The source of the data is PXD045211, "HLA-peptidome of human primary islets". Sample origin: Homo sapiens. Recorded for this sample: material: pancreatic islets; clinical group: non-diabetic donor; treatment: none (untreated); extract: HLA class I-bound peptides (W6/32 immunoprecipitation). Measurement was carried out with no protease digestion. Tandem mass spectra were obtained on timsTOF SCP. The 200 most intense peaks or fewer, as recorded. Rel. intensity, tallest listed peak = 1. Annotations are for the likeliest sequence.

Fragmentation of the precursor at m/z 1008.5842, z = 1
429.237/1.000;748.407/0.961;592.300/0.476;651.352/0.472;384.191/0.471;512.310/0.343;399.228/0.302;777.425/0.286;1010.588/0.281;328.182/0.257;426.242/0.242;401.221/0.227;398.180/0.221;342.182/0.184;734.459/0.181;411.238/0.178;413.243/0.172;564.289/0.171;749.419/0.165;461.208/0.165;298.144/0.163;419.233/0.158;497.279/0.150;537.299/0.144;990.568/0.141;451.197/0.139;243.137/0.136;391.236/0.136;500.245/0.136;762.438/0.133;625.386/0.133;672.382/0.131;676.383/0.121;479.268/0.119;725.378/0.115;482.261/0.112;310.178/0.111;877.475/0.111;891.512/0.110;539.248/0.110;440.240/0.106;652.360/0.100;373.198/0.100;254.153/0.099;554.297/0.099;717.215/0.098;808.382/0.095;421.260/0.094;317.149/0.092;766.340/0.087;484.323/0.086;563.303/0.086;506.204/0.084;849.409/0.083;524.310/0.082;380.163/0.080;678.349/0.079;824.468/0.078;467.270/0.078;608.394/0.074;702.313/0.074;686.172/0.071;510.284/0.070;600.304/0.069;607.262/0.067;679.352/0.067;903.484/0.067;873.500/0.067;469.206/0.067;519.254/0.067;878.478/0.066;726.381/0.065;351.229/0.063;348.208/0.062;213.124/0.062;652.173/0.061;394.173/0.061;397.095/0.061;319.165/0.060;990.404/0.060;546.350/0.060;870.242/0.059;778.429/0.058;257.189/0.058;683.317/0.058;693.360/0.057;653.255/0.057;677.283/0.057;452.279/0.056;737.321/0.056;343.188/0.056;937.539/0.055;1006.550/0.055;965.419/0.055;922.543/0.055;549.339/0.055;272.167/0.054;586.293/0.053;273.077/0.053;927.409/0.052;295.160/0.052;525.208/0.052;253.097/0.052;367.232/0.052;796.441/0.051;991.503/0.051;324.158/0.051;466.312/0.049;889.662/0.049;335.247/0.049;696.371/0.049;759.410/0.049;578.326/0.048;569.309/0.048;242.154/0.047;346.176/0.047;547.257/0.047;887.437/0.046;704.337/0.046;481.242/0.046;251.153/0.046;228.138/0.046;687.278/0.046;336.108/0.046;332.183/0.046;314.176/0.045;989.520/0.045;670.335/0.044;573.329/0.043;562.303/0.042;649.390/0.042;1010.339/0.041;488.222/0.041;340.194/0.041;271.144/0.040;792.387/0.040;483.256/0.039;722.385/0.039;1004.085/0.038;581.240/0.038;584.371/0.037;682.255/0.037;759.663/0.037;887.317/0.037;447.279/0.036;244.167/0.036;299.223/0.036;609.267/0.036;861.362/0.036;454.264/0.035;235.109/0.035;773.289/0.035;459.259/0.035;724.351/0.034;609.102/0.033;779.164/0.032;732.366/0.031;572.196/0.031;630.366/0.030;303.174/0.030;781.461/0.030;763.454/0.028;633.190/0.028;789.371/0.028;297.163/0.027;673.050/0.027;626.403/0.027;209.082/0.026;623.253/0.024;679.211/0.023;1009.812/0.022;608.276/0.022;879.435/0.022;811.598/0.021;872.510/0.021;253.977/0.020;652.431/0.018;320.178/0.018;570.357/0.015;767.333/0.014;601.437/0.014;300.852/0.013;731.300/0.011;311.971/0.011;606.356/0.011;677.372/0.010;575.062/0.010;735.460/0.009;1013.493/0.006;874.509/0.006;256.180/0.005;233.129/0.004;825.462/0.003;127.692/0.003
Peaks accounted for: 384.191 y3 +HDI, 497.279 y4 +I, 725.378 y6 +DL, 824.468 y7 +V, 937.539 y8 +I, 399.228 b4, 512.310 b5 +L, 625.386 b6 +I, 762.438 b7 +H, 877.475 b8 +D, 479.268 y4-H2O, 734.459 a7, 990.568 p-H2O, 726.381 y6 13C, 735.460 a7 13C, 763.454 b7 13C, 825.462 y7 13C, 878.478 b8 13C
Peptide: AIVDLIHDI
Conf.: very high, 98%
Not ruled out: nothing close
PTMs: none; Formula: C46H77N11O14; Monoisotopic mass: 1007.5651 Da; Precursor error: +11.7 ppm; Matched intensity: 15%; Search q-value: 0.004; Order not shown by the fragments: none